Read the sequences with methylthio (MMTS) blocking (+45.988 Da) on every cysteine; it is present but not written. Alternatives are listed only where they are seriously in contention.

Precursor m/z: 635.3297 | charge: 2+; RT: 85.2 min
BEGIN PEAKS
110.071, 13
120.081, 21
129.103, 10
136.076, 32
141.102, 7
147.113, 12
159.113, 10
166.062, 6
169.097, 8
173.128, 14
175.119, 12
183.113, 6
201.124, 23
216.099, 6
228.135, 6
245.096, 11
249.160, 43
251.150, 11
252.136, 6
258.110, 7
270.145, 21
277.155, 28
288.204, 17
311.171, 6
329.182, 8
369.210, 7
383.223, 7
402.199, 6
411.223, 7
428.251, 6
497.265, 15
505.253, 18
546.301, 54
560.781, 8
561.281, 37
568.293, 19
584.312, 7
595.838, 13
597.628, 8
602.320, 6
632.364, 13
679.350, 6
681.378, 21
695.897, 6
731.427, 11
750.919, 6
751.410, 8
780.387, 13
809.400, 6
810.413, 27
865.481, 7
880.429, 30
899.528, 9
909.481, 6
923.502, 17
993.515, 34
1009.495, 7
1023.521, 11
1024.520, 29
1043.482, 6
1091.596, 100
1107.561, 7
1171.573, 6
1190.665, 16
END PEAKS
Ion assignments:
| m/z | ion |
|---|---|
| 129.103 | y(1)-H2O |
| 136.076 | immonium Y |
| 147.113 | y(1) |
| 249.160 | a(2) |
| 277.155 | b(2) |
| 497.265 | y(9) 2+ |
| 632.364 | y(6) |
| 731.427 | y(7) |
| 880.429 | y(8) |
| 993.515 | y(9) |
Match: LYLCVSSPTIK - probable, 90%
PTMs: only the fixed ones; Formula: C57H96N12O16S2; Intensity explained: 24%; Cleavages seen: 5 of 10; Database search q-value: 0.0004; Observed mass: 1268.645 Da; Stretches of unproven order: L1-Y2, S6-I10

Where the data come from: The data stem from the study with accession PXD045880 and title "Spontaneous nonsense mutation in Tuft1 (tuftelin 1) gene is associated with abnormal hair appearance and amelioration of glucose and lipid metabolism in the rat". The sample was prepared from Rattus norvegicus. Cleaved with trypsin. Fragmentation: HCD; instrument: Orbitrap Exploris 480.